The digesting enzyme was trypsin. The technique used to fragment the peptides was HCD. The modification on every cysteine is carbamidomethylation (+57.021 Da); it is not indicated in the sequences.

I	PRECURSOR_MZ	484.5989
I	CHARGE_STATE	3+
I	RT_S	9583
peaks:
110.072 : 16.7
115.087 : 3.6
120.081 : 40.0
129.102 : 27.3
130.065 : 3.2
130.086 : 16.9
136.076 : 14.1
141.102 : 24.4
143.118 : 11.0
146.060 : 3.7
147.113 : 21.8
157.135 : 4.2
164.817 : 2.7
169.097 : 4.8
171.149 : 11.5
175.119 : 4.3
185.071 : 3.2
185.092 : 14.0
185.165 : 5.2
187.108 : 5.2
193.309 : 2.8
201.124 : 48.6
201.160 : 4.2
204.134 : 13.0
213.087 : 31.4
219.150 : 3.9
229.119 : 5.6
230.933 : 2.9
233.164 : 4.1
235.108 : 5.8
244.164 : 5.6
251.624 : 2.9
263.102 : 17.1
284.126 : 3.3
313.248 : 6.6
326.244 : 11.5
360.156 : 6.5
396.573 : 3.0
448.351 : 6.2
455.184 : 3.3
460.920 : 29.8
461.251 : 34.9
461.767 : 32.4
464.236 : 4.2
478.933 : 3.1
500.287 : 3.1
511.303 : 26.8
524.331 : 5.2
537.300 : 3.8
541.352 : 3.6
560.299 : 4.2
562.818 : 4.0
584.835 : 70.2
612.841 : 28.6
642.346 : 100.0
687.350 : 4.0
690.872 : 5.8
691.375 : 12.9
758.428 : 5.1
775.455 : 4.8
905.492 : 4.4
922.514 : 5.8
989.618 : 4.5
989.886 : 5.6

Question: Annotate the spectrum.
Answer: [(120.081, "imm. F"), (136.076, "imm. Y"), (141.102, "a2"), (169.097, "b2"), (175.119, "y1"), (185.092, "PD-CO internal"), (213.087, "PD internal"), (235.108, "YA internal"), (263.102, "DF internal"), (284.126, "b3"), (360.156, "PDF internal"), (460.920, "y11+++"), (461.251, "y11+++ iso1"), (461.767, "y7++"), (511.303, "y8++"), (524.331, "y4-NH3"), (541.352, "y4"), (584.835, "y9++"), (642.346, "y10++"), (690.872, "y11++"), (758.428, "y6-NH3"), (775.455, "y6"), (905.492, "y7-NH3"), (922.514, "y7")]

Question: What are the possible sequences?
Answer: APDFVFYAPRLR
Est. probability: 0.99